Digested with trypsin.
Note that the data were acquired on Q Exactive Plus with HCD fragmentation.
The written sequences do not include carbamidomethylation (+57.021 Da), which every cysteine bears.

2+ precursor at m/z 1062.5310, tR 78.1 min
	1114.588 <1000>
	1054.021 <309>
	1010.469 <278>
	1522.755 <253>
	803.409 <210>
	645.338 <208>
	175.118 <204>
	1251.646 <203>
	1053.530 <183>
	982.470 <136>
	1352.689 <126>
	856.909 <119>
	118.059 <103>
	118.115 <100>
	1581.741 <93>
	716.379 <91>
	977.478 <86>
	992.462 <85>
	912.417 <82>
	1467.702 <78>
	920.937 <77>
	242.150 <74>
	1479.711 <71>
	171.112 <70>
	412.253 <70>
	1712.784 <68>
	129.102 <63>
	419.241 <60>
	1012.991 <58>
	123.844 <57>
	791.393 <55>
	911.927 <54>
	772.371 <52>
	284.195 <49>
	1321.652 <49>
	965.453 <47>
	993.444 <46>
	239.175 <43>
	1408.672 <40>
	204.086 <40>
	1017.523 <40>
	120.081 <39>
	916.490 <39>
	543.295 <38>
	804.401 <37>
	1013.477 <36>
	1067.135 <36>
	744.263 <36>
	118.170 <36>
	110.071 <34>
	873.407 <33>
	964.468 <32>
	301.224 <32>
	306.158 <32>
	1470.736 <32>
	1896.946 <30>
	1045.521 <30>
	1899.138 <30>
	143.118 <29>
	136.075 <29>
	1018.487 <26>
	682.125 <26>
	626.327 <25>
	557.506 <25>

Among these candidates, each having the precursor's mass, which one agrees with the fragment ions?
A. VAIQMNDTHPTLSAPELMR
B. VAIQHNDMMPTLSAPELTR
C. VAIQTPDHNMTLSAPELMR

Candidate A: VAIQMNDTHPTLSAPELMR. Matched b and y fragment ions: 30 for A, 9 for B and 19 for C.

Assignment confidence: 0.99
Peaks accounted for: {"y1+": 175.118, "y2+": 306.158, "y3+": 419.241, "y5+": 645.338, "y6+": 716.379, "y7+": 803.409, "y8+": 916.490, "y9+": 1017.523, "y10+": 1114.588, "y11+": 1251.646, "y11++": 626.327, "y12+": 1352.689, "y13+": 1467.702, "y14+": 1581.741, "y14++": 791.393, "y15+": 1712.784, "y15++": 856.909, "y16++": 920.937, "y17++": 977.478, "y18++": 1012.991, "b2+": 171.112, "b3+": 284.195, "b4+": 412.253, "b5+": 543.295, "b7+": 772.371, "b8+": 873.407, "b9+": 1010.469, "b12+": 1321.652, "b13+": 1408.672, "b14+": 1479.711, "y16-H2O++": 911.927, "y16-NH3++": 912.417, "b9-H2O+": 992.462, "b9-NH3+": 993.444, "a2+": 143.118, "a9+": 982.470, "parent-H2O++": 1053.530, "parent-NH3++": 1054.021, "internal IQ": 242.150, "imm. H": 110.071}